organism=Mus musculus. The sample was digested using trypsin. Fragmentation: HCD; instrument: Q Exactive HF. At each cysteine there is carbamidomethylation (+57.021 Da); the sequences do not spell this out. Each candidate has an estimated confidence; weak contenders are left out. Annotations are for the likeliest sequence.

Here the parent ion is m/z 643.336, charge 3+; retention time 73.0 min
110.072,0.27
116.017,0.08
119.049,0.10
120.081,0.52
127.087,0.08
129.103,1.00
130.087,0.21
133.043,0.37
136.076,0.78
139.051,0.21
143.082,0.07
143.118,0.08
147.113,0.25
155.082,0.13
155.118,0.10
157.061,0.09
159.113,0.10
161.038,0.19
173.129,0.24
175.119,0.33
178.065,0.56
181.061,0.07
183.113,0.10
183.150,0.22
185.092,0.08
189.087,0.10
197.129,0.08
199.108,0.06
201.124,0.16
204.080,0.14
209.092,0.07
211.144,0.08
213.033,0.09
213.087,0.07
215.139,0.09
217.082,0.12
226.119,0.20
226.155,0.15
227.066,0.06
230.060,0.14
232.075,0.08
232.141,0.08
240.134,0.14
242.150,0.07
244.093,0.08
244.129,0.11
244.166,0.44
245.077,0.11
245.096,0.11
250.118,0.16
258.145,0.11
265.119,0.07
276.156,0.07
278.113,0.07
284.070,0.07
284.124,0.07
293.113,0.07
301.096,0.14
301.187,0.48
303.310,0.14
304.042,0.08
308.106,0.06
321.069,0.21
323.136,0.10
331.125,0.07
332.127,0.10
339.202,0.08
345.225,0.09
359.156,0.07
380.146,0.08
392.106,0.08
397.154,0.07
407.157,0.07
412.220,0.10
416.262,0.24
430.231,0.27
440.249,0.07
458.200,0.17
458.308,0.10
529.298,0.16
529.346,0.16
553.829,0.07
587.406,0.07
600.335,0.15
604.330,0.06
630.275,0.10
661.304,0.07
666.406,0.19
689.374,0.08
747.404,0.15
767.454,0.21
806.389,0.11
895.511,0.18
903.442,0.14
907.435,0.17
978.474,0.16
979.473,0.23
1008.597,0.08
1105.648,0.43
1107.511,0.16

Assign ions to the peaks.
175.12 is y1; 345.23 is y3; 416.26 is y4; 529.35 is y5; 666.41 is y6; 767.45 is y7; 895.51 is y8; 1008.60 is y9; 1105.65 is y10; 201.12 is b2; 747.40 is y13-18^2; 183.11 is b2-18; 173.13 is a2; 242.15 is int AAV; 331.13 is int SEN; 339.20 is int PLQ; 407.16 is int ENY; 440.25 is int PLQT; 110.07 is imm H; 136.08 is imm Y

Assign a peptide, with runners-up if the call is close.
ISSENYEPLQTHLAAVR
Confidence in the match: secure
Further peaks fit a co-eluting peptide: CCAADDKEACFAVEGPK, 3+, precursor 643.27. Ions: 147.11 is y1; 244.17 is y2; 301.19 is y3; 321.07 is b2; 392.11 is b3; 430.23 is y4; 529.30 is y5; 600.34 is y6; 907.44 is y8; 978.47 is y9; 1107.51 is y10